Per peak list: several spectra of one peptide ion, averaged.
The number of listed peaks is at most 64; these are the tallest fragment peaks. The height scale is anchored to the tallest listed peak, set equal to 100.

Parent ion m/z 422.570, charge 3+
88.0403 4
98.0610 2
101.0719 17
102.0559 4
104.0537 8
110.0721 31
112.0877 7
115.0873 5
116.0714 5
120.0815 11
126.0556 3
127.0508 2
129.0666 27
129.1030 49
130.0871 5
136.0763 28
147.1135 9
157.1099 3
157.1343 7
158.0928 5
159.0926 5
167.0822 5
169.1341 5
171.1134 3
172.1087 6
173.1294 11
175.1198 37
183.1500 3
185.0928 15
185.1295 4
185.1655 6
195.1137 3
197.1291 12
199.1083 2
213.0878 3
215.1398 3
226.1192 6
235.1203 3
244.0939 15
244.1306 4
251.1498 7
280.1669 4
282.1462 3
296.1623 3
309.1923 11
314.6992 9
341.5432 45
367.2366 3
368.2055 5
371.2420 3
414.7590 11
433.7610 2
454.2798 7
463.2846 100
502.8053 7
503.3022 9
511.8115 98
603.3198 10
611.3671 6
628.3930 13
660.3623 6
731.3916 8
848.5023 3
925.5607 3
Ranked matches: {"AGDPPSIPLSRR": 0.99}
Elemental formula: C54H92N18O17 | Theoretical neutral mass: 1264.6888 Da | Cleavages seen: 7 of 11 | From protein: tRNA uridine 5-carboxymethylaminomethyl modification enzyme MnmG (mnmG, P0A6U3) | Species: Escherichia coli | Order taken from the database: A1-G2, P8-R11
Annotation: 88.0403 -> imm D | 101.0719 -> a2 | 112.0877 -> imm R-NH3 | 129.0666 -> b2 | 157.1099 -> y1-H2O | 158.0928 -> y1-NH3 | 167.0822 -> int. PS-H2O | 175.1198 -> y1 | 185.0928 -> int. PS | 195.1137 -> int. PP | 213.0878 -> int. DP | 244.0939 -> b3 | 282.1462 -> int. PPS | 314.6992 -> y5(2+) | 341.5432 -> y9(3+) | 371.2420 -> y6(2+) | 414.7590 -> y7(2+) | 454.2798 -> y8-H2O(2+) | 463.2846 -> y8(2+) | 502.8053 -> y9-H2O(2+) | 503.3022 -> y9-NH3(2+) | 511.8115 -> y9(2+) | 611.3671 -> y5-NH3 | 628.3930 -> y5 | 925.5607 -> y8

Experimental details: The sample is from Escherichia coli. The data were collected using HCD fragmentation.